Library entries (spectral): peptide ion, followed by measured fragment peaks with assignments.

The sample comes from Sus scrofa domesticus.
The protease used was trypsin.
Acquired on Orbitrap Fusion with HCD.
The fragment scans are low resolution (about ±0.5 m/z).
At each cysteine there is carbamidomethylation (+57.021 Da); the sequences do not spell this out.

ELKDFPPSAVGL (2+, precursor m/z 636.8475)
129.03	57	?
132.16	51	y1
133.11	24	?
143.19	65	?
157.13	35	?
167.16	27	?
189.20	100	y2
203.14	28	?
215.19	50	a2
256.24	25	?
260.21	27	?
288.17	34	y3
353.18	31	?
355.32	34	?
356.57	23	?
365.98	24	b6^2+
371.41	27	b3
424.35	23	?
448.95	29	?
452.40	42	?
468.41	33	b4-18
470.41	27	?
484.45	33	?
543.44	33	y6
615.51	75	b5-18
616.53	38	b5-18 isotope
633.55	50	b5
640.55	86	y7
641.48	31	y7 isotope
712.55	41	b6-18
730.59	34	b6
743.59	38	?
783.64	23	?
820.67	42	?
821.70	27	?
896.62	36	b8-18
914.69	24	b8
957.77	24	?
967.85	51	?
985.81	74	b9
Chance of being right: 0.99

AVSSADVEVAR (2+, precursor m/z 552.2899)
129.10	4	?
143.04	99	a2
144.03	7	?
147.06	10	?
157.04	6	y1-18
159.08	4	?
171.08	39	b2
175.06	19	y1
185.14	26	?
187.12	4	?
213.15	8	?
228.14	7	y2-18
229.13	5	?
246.13	7	y2
258.11	5	b3
262.12	4	?
327.15	4	b4-18
328.18	4	?
345.23	13	b4 or y3
361.15	6	?
375.24	5	?
474.27	17	y4
475.32	5	y4 isotope
573.40	32	y5
574.35	9	y5 isotope
647.34	4	?
688.42	33	y6
689.41	11	y6 isotope
759.45	24	y7
760.39	10	y7 isotope
762.41	8	?
846.47	22	y8
847.46	10	y8 isotope
891.44	17	?
892.36	9	?
897.46	5	?
915.49	5	y9-18
933.48	100	y9
934.47	53	y9 isotope
1004.45	4	?
Chance of being right: 0.99

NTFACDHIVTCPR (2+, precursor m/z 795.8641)
120.24	16	Imm-F
126.01	23	?
129.07	15	?
138.05	57	?
168.08	18	?
186.06	18	?
188.06	37	a2
198.09	27	b2-18
204.03	33	?
216.08	72	b2
255.05	17	?
272.13	25	y2
345.09	26	b3-18
363.18	31	b3
432.30	27	y3
441.76	14	y7^2+
533.32	51	y4
579.40	19	y9^2+
614.57	19	?
615.29	17	?
632.32	100	y5
633.31	33	y5 isotope
688.56	40	y11^2+
739.02	16	y12^2+
745.43	58	y6
746.47	21	y6 isotope
787.15	38	p-18^2+
787.88	23	?
846.39	27	b7
882.48	76	y7
883.52	35	y7 isotope
931.44	14	a8
959.41	20	b8
997.52	48	y8
998.57	15	y8 isotope
1157.52	57	y9
1158.46	32	y9 isotope
1228.53	63	y10
1229.53	37	y10 isotope
1375.68	21	y11
Chance of being right: 0.99

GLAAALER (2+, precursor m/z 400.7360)
133.16	11	?
143.03	100	a2
144.05	4	?
157.03	7	?
158.06	4	?
169.04	3	?
171.06	38	b2
172.06	4	?
173.08	8	?
175.06	26	y1
183.10	4	?
185.04	7	?
195.10	3	?
197.05	3	?
199.07	8	?
214.11	10	a3
215.18	4	?
227.05	9	?
229.16	3	?
242.14	10	b3
243.18	5	?
256.14	3	?
268.21	3	?
269.13	7	?
287.19	8	y2-17
299.13	4	?
304.09	8	y2
327.09	3	?
417.23	11	y3
419.26	3	?
488.25	25	y4
489.23	7	y4 isotope
536.21	4	?
559.39	34	y5
560.32	5	y5 isotope
619.39	4	?
620.34	4	?
630.38	44	y6
631.40	17	y6 isotope
637.29	5	?
Chance of being right: 0.99